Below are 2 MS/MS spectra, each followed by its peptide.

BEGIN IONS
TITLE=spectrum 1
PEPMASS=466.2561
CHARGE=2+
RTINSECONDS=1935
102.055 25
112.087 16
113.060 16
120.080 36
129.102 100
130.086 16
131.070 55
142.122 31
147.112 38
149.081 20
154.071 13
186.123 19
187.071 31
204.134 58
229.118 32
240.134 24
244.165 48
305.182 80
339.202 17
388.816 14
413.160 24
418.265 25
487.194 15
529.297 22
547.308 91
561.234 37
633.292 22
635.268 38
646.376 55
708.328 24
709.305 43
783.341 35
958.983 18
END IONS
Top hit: EGVVEITGK, 99%
Chemical formula: C40H70N10O15 | Error: -4.9 ppm | Matched intensity: 49% | Bond coverage: 7 of 8 | From protein: Heat shock protein beta-1 (Hspb1, P14602) | Order not fixed by the main ion series: E1-G2
Peak annotations: 102.055 a(1)+ | 129.102 y(1)-H2O+ | 130.086 y(1)-NH3+ | 147.112 y(1)+ | 186.123 y(2)-H2O+ | 187.071 b(2)+ | 204.134 y(2)+ | 305.182 y(3)+ | 418.265 y(4)+ | 529.297 y(5)-H2O+ | 547.308 y(5)+ | 646.376 y(6)+

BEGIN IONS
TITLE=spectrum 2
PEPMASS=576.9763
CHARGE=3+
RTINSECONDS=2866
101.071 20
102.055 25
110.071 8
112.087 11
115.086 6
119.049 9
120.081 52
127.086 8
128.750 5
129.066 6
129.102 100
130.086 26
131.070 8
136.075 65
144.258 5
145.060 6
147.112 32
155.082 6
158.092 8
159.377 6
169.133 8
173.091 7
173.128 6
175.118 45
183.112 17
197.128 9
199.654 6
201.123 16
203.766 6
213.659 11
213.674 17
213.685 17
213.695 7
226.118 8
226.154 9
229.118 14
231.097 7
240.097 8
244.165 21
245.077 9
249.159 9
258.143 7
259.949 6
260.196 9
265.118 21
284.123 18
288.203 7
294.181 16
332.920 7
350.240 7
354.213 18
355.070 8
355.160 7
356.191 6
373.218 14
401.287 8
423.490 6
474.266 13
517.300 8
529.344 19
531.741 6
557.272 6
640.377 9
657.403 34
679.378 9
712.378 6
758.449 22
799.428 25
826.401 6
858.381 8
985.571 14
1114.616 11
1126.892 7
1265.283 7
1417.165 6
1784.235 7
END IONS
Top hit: LDEEKENLTQQLLR, 99%
Chemical formula: C73H125N21O27 | Error: +1.0 ppm | Matched intensity: 26% | Bond coverage: 10 of 13 | From protein: Pleckstrin homology-like domain family B member 2 (Phldb2, Q8K1N2) | Order not fixed by the main ion series: L1-D2, E3-K5
Peak annotations: 101.071 imm. Q | 102.055 imm. E | 112.087 imm. R-NH3 | 158.092 y(1)-NH3+ | 175.118 y(1)+ | 201.123 a(2)+ | 229.118 b(2)+ | 288.203 y(2)+ | 401.287 y(3)+ | 529.344 y(4)+ | 640.377 y(5)-NH3+ | 657.403 y(5)+ | 758.449 y(6)+ | 858.381 b(7)+ | 985.571 y(8)+ | 1114.616 y(9)+

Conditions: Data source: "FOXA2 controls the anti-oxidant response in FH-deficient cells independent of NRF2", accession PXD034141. Species of origin: Mus musculus. Sample conditions: strain: Fh1fl/fl cell line; material: cells; genotype: wild type (Fh1 floxed); time: 48 hours culture; extract: RIME immunoprecipitation, on-bead tryptic digest. The digesting enzyme was trypsin. Run on Q Exactive HF, fragmented with HCD.